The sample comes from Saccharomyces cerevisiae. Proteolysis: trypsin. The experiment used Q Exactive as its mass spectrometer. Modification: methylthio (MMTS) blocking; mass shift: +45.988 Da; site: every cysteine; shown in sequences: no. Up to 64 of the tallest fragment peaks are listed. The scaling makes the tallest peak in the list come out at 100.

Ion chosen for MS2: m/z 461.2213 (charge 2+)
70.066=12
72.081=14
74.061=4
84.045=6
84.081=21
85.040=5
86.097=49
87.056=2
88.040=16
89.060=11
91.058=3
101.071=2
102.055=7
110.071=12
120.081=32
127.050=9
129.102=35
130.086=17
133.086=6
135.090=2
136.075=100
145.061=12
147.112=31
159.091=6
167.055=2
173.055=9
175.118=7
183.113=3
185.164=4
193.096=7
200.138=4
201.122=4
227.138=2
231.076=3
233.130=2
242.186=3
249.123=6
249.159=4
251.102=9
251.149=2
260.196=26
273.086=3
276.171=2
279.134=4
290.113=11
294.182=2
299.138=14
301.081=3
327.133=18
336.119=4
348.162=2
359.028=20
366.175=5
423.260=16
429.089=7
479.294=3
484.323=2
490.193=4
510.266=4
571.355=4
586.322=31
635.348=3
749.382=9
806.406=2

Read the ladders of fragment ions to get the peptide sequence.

At charge 2+, a precursor m/z of 461.2213 gives a neutral mass of 920.428 Da.

With water plus a proton (19.018) as the starting point, the y ladder from the C-terminus reads:
y1 147.112: +128.094 = K
y2 260.196: +113.084 = L/I
y3 423.260: +163.064 = Y
y4 586.322: +163.062 = Y
y5 749.382: +163.060 = Y
y6 806.406: +57.024 = G
Last y ion to MH+: 115.03 = D

Reading from the N-terminal end, the b series starts at a proton (1.007):
b2 173.055: +172.048 = possibly D + G
b3 336.119: +163.064 = Y

Match: DGYYYLK, calculated mass 920.428 Da. The ladders do not distinguish L from I.

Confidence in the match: confident, 99%
Identified fragments: 136.075 imm(Y), 86.097 imm(L/I), 129.102 y1-H2O, 586.322 y4, 147.112 y1, 260.196 y2, 84.081 imm(K-NH3), 327.133 int(YY), 130.086 y1-NH3, 88.040 a1, 423.260 y3, 299.138 int(YY-CO), 145.061 a2, 173.055 b2, 749.382 y5, 336.119 b3, 490.193 int(YYY), 242.186 y2-H2O, 806.406 y6